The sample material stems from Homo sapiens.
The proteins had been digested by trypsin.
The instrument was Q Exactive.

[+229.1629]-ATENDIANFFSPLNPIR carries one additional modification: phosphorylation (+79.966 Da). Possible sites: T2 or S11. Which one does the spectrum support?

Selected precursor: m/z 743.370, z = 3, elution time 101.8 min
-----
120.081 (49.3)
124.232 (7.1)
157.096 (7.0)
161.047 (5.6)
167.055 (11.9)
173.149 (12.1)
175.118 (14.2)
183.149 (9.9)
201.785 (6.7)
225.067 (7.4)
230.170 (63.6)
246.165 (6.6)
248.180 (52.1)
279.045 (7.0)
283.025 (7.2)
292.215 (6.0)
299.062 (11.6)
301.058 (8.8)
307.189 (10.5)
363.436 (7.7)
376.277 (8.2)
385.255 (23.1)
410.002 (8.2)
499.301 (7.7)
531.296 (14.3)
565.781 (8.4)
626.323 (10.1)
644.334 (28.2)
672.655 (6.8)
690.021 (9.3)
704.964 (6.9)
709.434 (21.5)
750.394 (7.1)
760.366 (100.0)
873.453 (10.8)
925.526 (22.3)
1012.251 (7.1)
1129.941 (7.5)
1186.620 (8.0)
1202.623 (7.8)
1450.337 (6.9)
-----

S11 bears the modification, and the peptide is [+229.1629]-ATENDIANFFS[+79.9663]PLNPIR. Take b3 at 531.296, b5 at 760.366 and b6 at 873.453: this evidence fits S11 and not T2.

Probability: 99%
Ions assigned: 120.081: imm F, 175.118: y1, 230.170: cleaved tag, 385.255: y3, 499.301: y4, 531.296: b3, 709.434: y6, 760.366: b5, 873.453: b6, 925.526: y8-H3PO4